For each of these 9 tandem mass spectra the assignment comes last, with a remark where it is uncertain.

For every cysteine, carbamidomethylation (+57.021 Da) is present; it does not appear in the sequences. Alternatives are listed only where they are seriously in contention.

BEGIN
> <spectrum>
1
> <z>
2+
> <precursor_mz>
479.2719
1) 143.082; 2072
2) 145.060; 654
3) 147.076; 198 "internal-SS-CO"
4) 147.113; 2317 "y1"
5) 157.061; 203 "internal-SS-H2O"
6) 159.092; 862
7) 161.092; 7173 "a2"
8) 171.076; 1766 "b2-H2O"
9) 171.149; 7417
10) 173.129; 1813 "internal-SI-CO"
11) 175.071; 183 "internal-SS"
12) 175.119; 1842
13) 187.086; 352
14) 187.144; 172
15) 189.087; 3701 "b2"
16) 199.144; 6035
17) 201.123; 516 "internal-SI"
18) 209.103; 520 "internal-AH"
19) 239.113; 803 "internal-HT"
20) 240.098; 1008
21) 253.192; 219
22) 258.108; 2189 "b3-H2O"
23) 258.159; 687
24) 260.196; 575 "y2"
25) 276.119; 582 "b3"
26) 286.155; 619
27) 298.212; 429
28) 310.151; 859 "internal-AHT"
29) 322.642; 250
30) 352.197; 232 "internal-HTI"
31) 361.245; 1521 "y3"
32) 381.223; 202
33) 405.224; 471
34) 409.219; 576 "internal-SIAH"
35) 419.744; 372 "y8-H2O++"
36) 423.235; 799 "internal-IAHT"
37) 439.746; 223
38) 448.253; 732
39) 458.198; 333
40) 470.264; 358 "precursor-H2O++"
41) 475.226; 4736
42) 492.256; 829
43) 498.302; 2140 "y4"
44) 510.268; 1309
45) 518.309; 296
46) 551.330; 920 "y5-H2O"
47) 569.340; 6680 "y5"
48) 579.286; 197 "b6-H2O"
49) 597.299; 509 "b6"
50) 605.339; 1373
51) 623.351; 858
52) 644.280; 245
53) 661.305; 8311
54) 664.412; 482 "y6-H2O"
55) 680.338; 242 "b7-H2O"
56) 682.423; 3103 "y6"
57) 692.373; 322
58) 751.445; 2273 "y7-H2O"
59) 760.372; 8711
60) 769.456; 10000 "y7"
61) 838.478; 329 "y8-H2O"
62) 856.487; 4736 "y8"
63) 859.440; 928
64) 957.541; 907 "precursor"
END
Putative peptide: TSSIAHTIK
Probability: 99%
Elemental formula: C41H72N12O14 | Precursor error: +0.2 ppm | Residues whose order the peaks leave open: none

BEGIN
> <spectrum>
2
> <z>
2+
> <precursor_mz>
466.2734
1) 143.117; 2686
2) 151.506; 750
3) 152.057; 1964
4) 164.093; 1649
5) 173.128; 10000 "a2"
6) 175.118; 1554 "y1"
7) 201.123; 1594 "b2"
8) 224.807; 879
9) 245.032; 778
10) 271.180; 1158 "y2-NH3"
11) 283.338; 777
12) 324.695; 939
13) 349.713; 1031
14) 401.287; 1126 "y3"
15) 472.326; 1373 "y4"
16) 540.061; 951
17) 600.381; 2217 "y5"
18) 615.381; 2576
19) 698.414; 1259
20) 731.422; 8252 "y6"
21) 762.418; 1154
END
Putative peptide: SLMQAILR
Probability: 99%
Elemental formula: C40H74N12O11S | Precursor error: +0.2 ppm | Residues whose order the peaks leave open: S1-L2

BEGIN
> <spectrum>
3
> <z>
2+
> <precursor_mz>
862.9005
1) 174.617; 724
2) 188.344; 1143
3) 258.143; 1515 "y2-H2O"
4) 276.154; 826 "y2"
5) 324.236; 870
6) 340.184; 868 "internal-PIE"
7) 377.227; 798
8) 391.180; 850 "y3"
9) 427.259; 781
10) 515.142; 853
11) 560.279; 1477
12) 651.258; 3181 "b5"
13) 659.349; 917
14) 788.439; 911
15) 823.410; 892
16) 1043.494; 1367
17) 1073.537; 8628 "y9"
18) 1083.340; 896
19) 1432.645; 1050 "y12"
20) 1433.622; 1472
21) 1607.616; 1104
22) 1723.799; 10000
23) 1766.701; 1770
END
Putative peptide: KYDEDPIETEIDEK at M+1
Probability: 90%
Elemental formula: C74H114N16O31 | Residues whose order the peaks leave open: K1-Y2, D3-D5, P6-I11, E13-K14

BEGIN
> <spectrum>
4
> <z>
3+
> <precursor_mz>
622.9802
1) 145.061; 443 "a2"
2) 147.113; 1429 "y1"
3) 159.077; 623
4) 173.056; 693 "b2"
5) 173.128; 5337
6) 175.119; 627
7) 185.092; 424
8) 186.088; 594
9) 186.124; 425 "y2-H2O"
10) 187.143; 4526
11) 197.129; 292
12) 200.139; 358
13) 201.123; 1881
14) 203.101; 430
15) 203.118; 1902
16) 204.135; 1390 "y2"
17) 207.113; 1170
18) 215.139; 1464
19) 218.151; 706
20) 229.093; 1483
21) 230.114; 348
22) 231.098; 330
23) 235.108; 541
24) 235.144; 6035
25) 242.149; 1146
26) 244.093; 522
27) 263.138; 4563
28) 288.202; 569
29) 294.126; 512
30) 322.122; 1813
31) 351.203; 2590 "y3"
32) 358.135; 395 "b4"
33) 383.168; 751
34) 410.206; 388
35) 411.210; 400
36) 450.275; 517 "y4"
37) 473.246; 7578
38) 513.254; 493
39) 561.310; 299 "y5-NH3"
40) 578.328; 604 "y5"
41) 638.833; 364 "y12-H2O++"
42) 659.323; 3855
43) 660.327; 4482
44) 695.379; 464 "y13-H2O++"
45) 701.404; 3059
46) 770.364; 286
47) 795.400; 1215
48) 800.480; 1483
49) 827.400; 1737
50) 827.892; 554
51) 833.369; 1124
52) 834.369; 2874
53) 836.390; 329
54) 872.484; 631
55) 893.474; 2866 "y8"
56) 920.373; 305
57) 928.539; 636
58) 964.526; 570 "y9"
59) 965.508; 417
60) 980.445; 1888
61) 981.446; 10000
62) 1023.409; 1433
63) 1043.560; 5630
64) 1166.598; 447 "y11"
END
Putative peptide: GDGQTLQTTASDIQVFGK at M+1
Probability: 90%
Elemental formula: C79H128N22O30 | Residues whose order the peaks leave open: G1-D2, G3-Q4, T5-Q7, S11-I13

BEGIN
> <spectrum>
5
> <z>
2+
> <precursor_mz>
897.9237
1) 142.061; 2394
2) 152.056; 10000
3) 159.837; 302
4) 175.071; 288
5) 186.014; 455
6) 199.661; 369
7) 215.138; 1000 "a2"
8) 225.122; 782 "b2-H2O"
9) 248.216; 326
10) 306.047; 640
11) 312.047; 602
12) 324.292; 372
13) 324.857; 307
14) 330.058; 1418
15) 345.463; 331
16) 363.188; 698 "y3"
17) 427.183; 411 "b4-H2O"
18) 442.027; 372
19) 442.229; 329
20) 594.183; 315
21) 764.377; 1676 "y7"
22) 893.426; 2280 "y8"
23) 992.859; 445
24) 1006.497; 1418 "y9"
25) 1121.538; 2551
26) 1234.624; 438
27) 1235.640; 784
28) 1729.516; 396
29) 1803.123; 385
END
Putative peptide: ELDSSQQLENSSITDK at M+1
Probability: 90%
Elemental formula: C72H120N20O33 | Residues whose order the peaks leave open: E1-Q7, N10-I13, T14-K16

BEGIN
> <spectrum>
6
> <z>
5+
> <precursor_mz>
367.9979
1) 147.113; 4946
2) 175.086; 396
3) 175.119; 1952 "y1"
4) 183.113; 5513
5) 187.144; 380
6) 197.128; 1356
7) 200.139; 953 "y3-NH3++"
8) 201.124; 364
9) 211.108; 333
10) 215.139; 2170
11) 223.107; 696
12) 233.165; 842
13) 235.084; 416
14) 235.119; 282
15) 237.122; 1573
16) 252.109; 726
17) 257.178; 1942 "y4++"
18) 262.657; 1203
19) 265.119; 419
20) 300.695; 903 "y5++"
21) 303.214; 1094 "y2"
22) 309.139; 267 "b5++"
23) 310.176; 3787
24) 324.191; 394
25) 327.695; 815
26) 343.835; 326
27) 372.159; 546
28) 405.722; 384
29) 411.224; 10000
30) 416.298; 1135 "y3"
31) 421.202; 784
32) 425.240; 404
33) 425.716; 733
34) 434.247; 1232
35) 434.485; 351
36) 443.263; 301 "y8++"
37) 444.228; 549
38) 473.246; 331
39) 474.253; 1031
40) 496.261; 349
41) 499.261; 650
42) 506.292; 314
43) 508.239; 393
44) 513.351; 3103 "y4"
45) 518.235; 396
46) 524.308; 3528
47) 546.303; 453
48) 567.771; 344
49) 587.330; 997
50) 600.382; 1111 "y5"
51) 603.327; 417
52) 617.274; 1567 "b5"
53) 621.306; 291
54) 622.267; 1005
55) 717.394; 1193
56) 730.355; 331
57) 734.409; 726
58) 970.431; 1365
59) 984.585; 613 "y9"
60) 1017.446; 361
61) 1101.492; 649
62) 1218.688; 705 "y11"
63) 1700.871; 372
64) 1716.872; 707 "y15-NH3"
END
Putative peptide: TNHYTPHVEGVSPLKR at M+1
Probability: 99%
Elemental formula: C81H127N25O24 | Residues whose order the peaks leave open: T1-T5, P6-H7, E9-V11

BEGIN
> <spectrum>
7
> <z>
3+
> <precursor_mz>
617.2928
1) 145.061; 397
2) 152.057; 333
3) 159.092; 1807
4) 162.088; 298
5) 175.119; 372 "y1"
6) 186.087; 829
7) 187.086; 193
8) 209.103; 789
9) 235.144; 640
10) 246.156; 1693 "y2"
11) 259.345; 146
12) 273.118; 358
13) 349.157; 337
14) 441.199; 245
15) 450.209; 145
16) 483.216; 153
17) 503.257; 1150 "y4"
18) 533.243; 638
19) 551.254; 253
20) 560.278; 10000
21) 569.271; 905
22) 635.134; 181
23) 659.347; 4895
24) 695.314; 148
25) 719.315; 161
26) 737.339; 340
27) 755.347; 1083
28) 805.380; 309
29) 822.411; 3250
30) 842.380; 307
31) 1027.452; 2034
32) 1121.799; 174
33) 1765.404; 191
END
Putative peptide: ELSAEKERADM[Oxidation]AEQAR
Probability: 45%
Could also be: THSYGWKAEEGVEQAR at M+2 15%

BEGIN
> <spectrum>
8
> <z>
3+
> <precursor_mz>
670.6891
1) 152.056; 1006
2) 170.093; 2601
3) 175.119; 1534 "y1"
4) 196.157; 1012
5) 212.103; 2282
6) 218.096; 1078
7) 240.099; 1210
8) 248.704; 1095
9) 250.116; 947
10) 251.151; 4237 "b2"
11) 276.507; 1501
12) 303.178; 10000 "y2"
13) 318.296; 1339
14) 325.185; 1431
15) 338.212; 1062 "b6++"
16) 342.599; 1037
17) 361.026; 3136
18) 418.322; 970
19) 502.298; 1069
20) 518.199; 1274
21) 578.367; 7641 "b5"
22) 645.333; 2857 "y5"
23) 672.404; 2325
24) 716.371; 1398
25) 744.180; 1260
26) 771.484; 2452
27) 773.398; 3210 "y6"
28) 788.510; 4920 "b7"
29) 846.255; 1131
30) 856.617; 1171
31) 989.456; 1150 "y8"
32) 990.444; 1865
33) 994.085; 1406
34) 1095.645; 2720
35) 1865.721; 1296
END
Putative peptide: IHITLPLMTSEQNLDQR at M+1
Probability: 99%
Elemental formula: C86H145N25O28S | Residues whose order the peaks leave open: I1-H2, I3-L5, M8-T9, S10-E11, N13-D15

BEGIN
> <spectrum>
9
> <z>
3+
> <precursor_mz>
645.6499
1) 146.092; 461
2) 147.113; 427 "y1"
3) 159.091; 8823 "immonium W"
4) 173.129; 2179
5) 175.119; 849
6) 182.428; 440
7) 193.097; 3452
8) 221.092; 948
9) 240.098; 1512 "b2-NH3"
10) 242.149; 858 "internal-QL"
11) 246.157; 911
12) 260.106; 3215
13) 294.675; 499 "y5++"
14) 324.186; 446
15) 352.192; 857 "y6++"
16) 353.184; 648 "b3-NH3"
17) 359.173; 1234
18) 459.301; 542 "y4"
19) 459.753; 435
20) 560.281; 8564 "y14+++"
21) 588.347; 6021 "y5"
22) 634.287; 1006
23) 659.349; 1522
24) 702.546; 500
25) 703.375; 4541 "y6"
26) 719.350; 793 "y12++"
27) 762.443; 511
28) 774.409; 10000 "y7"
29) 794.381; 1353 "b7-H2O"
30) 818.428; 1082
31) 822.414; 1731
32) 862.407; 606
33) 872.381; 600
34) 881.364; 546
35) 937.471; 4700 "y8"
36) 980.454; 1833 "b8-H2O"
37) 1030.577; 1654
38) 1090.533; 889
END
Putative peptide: QQLQEANWYAN[Deamidated]ERVGK
Probability: 90%
Elemental formula: C84H127N25O28 | Precursor error: -0.2 ppm | Residues whose order the peaks leave open: L3-Q4, E5-W8, R13-G15

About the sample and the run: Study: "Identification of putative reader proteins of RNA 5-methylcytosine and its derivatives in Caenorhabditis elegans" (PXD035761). Sample from Caenorhabditis elegans. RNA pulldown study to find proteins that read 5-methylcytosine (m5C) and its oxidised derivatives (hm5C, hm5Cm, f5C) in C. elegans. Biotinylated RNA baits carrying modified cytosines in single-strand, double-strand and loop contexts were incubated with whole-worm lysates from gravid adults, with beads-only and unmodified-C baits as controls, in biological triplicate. Whole-worm lysate pulldown with biotinylated modified RNA baits; TCEP reduction, iodoacetamide alkylation, Lys-C/trypsin digestion, C18 desalting; nano RP-LC (50 cm EASY-Spray C18, 4 h gradient) on Q Exactive, DDA top-15 HCD; MaxQuant, iBAQ. The sample was digested using trypsin. Spectra from Q Exactive. Where isotope peaks gave a fragment's charge, it was converted to its singly charged m/z.